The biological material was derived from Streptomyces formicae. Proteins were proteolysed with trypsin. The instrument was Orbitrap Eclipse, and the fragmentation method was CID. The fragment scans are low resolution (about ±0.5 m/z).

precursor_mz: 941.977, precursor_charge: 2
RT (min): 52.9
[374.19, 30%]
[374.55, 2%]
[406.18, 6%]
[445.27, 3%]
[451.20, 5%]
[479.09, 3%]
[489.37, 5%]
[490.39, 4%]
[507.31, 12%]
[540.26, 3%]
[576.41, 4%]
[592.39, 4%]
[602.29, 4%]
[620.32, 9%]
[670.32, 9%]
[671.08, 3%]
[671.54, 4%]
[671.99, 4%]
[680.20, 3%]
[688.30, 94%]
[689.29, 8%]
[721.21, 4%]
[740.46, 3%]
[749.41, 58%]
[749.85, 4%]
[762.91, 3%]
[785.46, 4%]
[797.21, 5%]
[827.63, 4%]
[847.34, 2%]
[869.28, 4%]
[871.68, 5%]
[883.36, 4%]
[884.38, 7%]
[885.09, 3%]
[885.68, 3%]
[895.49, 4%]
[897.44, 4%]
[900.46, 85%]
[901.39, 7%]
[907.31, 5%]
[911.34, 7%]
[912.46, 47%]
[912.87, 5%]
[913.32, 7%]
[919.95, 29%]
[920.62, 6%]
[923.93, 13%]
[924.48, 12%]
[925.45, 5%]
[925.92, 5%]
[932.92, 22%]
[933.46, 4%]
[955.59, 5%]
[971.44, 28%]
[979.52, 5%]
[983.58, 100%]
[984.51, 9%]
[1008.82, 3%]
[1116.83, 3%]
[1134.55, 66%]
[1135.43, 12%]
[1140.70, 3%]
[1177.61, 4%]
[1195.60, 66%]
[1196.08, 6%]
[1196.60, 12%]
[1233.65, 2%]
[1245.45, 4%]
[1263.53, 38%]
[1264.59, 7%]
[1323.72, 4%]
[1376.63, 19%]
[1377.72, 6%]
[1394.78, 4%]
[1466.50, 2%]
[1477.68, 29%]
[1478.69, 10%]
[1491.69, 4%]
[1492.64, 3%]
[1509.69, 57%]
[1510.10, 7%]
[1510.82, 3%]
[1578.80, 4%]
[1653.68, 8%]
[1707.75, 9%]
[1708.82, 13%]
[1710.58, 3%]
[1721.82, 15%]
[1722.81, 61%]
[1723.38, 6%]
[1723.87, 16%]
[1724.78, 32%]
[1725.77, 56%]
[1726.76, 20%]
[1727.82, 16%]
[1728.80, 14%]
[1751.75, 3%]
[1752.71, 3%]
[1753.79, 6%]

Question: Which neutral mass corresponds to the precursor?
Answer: First m/z − 1.00728, then × 2: 1881.939 Da.

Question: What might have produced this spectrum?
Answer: (+304.21)-TTLEYAPDQADQAR
Chance of being right: 99%
Lower-ranked matches: n/a

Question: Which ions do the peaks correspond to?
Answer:
| m/z | ion |
|---|---|
| 374.19 | y3 |
| 688.30 | y6 |
| 900.46 | y8 |
| 971.44 | y9 |
| 1134.55 | y10 |
| 1263.53 | y11 |
| 1376.63 | y12 |
| 1477.68 | y13 |
| 406.18 | b1 |
| 507.31 | b2 |
| 620.32 | b3 |
| 749.41 | b4 |
| 912.46 | b5 |
| 983.58 | b6 |
| 1195.60 | b8 |
| 1323.72 | b9 |
| 1394.78 | b10 |
| 1509.69 | b11 |
| 1708.82 | b13 |
| 670.32 | y6-H2O |
| 883.36 | y8-NH3 |
| 1245.45 | y11-H2O |
| 602.29 | b3-H2O |
| 1177.61 | b8-H2O |
| 1491.69 | b11-H2O |
| 592.39 | a3 |
| 955.59 | a6 |
| 932.92 | parent-H2O²⁺ |
| 689.29 | y6 isotope |
| 901.39 | y8 isotope |
| 984.51 | b6 isotope |
| 1135.43 | y10 isotope |
| 1264.59 | y11 isotope |
| 1478.69 | y13 isotope |